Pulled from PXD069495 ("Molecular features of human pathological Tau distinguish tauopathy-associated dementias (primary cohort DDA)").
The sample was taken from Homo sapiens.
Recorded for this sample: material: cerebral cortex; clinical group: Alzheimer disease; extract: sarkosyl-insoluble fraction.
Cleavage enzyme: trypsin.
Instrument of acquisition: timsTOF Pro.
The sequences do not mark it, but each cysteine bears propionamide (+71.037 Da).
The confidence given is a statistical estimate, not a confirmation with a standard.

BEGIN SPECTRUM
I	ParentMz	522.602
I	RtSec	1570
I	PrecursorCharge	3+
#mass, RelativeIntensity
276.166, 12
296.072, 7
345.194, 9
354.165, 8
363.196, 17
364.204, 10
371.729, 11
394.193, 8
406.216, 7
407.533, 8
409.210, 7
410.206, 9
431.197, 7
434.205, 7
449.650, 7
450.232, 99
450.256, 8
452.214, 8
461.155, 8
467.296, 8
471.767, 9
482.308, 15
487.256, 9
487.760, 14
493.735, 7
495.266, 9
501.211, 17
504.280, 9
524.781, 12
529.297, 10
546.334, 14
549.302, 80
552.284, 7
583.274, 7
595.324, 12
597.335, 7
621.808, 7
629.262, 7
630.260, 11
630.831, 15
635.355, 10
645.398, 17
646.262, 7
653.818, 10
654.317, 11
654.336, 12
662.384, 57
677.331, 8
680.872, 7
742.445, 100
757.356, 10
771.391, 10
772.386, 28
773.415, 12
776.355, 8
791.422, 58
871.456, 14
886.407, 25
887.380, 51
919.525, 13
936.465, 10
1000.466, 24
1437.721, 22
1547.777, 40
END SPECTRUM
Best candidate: QLEM[Oxidation]EKEIVSSTR
Chance of being right: 99%
Mods: oxidation on M4
Molecular formula: C64H112N18O25S
Theoretical neutral mass: 1564.7767 Da
Cleavages seen: 9 of 12
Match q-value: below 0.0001
Neutral mass: 1564.784 Da
Peak assignments:
y4 450.232
y5 549.302
y7 791.422
y6 662.384
b7-NH3 887.380
b7-H2O 886.407
b8-NH3 1000.466
y12 1437.721
y3 363.196
b4-NH3 501.211
y8 919.525
y7-H2O 773.415
y2 276.166
y9 2+ 524.781
y11-NH3 2+ 654.317
y11-H2O 2+ 653.818
b6-H2O 757.356
y3-H2O 345.194
b3-NH3 354.165
b5-CH4SO 583.274
b5-H2O 629.262